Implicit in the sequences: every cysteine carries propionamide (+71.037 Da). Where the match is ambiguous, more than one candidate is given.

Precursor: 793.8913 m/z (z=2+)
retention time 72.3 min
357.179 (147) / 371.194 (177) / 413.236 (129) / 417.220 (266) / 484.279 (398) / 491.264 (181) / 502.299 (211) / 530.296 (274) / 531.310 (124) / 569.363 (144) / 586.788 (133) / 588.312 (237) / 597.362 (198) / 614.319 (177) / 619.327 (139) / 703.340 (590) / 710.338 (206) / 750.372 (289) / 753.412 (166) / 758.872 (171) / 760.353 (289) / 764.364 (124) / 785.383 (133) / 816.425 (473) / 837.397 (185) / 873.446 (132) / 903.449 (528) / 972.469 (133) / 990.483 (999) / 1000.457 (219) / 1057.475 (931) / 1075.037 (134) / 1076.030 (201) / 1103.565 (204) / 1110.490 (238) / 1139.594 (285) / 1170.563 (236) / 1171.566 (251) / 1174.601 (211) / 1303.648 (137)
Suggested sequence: APTFLGYSMQGLCK
Probability correct: 90%
Mods: only the fixed ones
Elemental formula: C71H111N17O20S2
Precursor mass error: +3.0 ppm
Bond coverage: 6 of 13
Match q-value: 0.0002
Species: Homo sapiens
Termini: one end was not made by the enzyme
Order not shown by the fragments: A1-F4, S8-M9, G11-K14
Marked peaks: 417.220 is b4, 491.264 is y4, 502.299 is a5, 530.296 is b5, 619.327 is y5, 750.372 is b7, 785.383 is prec-NH3^2, 837.397 is y7, 1000.457 is y8, 1057.475 is y9, 1170.563 is y10, 1171.566 is y10 M+1

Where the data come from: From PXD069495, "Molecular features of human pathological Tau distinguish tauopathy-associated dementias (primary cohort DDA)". The biological source of the sample is Homo sapiens. Sample conditions: material: cerebral cortex; clinical group: chronic traumatic encephalopathy; extract: sarkosyl-insoluble fraction. The proteins underwent trypsin digestion. Instrument used: timsTOF Pro.